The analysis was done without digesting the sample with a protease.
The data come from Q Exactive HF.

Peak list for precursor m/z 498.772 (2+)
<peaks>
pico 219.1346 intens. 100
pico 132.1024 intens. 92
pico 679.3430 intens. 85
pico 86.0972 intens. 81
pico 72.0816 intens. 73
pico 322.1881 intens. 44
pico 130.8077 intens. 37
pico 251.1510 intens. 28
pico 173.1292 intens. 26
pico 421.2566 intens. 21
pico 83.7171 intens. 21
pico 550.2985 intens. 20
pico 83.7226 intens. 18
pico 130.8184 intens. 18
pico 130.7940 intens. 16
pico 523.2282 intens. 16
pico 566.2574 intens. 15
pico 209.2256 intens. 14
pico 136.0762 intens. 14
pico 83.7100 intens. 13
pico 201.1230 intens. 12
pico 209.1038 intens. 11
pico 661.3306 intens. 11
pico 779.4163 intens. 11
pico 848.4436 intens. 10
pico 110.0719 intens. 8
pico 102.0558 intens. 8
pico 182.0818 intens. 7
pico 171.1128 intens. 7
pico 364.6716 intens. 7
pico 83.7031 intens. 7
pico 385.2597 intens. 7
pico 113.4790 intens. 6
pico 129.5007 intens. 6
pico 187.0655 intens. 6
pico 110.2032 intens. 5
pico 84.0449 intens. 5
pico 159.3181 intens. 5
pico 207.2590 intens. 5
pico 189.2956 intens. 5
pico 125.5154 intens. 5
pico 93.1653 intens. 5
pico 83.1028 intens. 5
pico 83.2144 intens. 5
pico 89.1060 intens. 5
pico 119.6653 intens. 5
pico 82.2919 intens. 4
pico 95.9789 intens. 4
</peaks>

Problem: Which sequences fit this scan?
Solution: IHAVEEVSL [near certain, 99%]

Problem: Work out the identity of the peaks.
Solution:
ion	m/z
Imm-V	72.0816
Imm-E-H2O	84.0449
Imm-L/I	86.0972
Imm-E	102.0558
Imm-H	110.0719
y1+	132.1024
internal AV	171.1128
y2-H2O+	201.1230
internal HA	209.1038
y2+	219.1346
b2+	251.1510
b3+	322.1881
b4+	421.2566
b5+	550.2985
b6-H2O+	661.3306
b6+	679.3430

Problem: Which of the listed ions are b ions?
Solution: b2, b3, b4, b5 and b6.

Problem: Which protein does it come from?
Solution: Low-density lipoprotein receptor-related protein 5 (LRP5, O75197), residues 1201 to 1209.